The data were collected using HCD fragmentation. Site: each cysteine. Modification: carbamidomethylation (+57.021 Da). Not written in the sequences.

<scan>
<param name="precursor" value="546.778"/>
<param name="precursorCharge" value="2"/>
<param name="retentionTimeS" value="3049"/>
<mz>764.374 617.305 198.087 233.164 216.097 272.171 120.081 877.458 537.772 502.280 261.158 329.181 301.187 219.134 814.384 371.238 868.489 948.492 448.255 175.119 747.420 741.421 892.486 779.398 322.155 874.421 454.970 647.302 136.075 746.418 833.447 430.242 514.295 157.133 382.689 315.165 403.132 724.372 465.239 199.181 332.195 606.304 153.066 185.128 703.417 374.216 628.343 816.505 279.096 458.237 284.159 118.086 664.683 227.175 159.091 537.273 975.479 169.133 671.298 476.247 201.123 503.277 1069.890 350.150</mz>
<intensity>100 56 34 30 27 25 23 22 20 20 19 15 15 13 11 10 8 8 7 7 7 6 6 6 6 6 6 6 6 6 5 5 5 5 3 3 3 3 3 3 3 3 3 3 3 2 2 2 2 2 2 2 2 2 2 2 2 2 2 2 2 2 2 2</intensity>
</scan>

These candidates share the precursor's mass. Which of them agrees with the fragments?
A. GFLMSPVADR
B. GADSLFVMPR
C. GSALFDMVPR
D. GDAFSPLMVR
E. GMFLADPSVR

Option C.

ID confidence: 99%
Fragment annotation: 120.081: F immonium, 157.133: AL-28 internal, 175.119: y1, 185.128: AL internal, 198.087: b3-18, 216.097: b3, 233.164: LF-28 internal, 261.158: LF internal, 272.171: y2, 301.187: a4, 329.181: b4, 332.195: ALF internal, 371.238: y3, 382.689: y6^2+, 448.255: a5, 458.237: b5-18, 476.247: b5, 502.280: y4, 537.772: precursor-18^2+, 617.305: y5, 764.374: y6, 877.458: y7, 948.492: y8